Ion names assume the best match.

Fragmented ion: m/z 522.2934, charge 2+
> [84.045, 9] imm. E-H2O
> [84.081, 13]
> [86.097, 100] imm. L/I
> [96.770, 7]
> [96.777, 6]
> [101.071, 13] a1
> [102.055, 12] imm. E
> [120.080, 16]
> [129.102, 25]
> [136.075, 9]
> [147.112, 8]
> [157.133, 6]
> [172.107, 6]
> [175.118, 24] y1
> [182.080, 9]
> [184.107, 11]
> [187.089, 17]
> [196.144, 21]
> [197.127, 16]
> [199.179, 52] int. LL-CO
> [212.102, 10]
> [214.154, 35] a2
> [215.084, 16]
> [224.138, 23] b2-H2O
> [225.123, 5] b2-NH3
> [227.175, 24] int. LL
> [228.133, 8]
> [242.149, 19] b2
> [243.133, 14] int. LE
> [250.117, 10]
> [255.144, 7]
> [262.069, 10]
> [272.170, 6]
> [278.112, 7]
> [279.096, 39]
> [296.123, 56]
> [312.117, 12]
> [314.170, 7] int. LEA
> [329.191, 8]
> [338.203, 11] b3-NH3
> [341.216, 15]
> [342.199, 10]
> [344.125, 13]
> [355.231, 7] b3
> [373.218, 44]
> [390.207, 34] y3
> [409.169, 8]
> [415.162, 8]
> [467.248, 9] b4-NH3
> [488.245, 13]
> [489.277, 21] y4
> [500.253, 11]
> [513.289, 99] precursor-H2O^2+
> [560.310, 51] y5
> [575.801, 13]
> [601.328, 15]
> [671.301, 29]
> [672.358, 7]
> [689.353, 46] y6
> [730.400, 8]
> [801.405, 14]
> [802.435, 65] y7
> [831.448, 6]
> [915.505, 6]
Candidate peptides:
1. QLLEAVSQR 0.99
Modifications: none; Elemental formula: C44H78N14O15; Precursor mass error: -4.7 ppm; Share of listed intensity explained: 54%; Cleavages seen: 6 of 8; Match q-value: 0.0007; Precursor neutral mass: 1042.572 Da

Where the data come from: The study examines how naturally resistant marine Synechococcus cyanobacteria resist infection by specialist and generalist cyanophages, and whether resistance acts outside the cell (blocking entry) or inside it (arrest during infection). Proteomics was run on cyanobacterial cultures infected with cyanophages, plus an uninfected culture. Experimental condition: organism: Synechococcus; treatment: cyanophage infection. enzyme=trypsin. Mass spectrometer: Q Exactive. Fragmentation method: HCD.